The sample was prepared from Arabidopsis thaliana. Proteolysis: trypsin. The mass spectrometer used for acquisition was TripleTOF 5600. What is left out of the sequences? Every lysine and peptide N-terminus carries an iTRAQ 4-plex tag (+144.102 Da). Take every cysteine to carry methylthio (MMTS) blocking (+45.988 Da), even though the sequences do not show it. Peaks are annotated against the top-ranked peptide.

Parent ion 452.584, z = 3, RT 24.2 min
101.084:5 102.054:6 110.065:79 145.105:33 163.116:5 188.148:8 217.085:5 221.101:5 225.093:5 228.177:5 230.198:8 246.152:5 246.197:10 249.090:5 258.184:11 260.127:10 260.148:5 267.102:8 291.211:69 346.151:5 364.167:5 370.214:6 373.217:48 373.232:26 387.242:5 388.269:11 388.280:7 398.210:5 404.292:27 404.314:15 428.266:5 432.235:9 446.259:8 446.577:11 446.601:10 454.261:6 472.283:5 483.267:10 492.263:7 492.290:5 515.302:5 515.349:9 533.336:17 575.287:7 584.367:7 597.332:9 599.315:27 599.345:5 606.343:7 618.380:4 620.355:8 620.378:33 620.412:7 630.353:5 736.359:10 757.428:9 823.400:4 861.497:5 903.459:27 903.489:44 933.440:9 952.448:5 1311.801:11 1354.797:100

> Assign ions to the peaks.
  291.21 y1
  404.29 y2
  533.34 y3
  620.38 y4
  757.43 y5
  492.26 y7²⁺
  373.22 b2
  599.32 b4
  736.36 b5
  823.40 b6
  952.45 b7
  370.21 y5-H2O²⁺
  483.27 y7-H2O²⁺
  230.20 a1
  446.58 p-H2O³⁺
  102.05 immonium E

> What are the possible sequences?
LDPEHSELK
Probability correct: 99%

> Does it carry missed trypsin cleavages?
The peptide contains none.

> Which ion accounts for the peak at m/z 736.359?
That's b5 at m/z 736.359, in other words the first 5 residues (LDPEH), charge 1+.